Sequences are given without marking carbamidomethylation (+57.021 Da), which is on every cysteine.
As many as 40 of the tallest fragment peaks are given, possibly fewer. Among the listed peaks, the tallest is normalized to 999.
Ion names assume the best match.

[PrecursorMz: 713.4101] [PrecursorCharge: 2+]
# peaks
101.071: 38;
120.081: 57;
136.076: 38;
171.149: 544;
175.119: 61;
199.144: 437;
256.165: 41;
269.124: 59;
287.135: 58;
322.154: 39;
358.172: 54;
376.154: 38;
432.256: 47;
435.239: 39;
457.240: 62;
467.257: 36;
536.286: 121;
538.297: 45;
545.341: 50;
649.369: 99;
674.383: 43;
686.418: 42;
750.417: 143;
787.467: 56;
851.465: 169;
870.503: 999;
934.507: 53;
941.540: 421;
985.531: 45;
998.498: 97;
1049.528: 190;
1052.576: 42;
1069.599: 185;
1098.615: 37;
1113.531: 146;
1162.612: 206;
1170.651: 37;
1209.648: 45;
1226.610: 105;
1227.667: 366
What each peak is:
175.119	y1
432.256	y4
545.341	y5
674.383	y6
870.503	y8
941.540	y9
1069.599	y10
1170.651	y11
1227.667	y12
199.144	b2
256.165	b3
1052.576	y10-NH3
1209.648	y12-H2O
467.257	b5-H2O
538.297	b6-H2O
171.149	a2
269.124	internal GTQ-H2O
287.135	internal GTQ
358.172	internal GTQA
101.071	imm Q
Putative peptide: VVGTQAPVELGSLR - 99%
PTMs: none
Calculated mass: 1424.7987 Da
Matched intensity: 67%
Cleavages seen: 9 of 13
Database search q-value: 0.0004
Residues whose order the peaks leave open: P7-V8, G11-L13

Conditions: Organism: Nicotiana benthamiana. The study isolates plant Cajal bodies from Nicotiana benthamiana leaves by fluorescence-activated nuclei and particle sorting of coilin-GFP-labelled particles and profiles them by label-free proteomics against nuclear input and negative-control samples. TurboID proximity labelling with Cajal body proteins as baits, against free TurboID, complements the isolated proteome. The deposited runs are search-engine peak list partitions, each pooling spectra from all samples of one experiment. The protein sample was treated with trypsin for digestion. Peaks come from MaxQuant's processed lists, in which most multiply charged fragments are given as 1+.